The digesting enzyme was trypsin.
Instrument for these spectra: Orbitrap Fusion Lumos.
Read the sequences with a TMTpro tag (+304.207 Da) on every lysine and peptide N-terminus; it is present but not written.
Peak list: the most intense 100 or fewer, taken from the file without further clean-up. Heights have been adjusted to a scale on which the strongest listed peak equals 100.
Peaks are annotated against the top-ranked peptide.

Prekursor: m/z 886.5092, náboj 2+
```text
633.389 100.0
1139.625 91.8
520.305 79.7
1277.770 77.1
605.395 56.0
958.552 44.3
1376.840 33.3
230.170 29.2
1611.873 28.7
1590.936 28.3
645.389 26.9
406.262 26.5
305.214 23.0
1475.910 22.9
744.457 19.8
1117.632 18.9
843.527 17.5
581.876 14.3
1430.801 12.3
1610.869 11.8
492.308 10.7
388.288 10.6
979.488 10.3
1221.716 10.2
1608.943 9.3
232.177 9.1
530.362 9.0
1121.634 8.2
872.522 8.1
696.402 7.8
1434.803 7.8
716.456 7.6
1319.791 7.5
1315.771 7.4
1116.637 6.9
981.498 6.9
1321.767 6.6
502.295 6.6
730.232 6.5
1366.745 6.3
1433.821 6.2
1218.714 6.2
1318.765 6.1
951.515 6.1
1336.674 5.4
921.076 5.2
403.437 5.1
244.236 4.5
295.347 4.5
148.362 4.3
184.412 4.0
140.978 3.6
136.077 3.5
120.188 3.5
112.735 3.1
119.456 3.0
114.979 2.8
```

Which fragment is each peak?
y7 at 1139.625, y9 at 1366.745, b1 at 406.262, b2 at 520.305, b3 at 633.389, b5 2+ at 581.876, b6 at 1277.770, b7 at 1376.840, b8 at 1475.910, b9 at 1590.936, b2-H2O at 502.295, a2 at 492.308, a3 at 605.395, int PK at 530.362, int PKD at 645.389, int PKDV at 744.457, int PKDVV at 843.527, int PKDVVD at 958.552, imm. Y at 136.077, tag ion at 305.214

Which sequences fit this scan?
TNIPKDVVDY
Match probability: 99%
Not ruled out: none in contention

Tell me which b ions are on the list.
b1, b2, b3, b5, b6, b7, b8 and b9.

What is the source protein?
Trifunctional enzyme subunit beta, mitochondrial (Hadhb, Q99JY0), residues 92 to 101.

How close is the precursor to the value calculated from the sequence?
Expected m/z 886.5079; deviation +1.4 ppm.

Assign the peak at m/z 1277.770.
m/z 1277.770 is assigned as b6, that is, the first 6 residues (TNIPKD), charge 1+.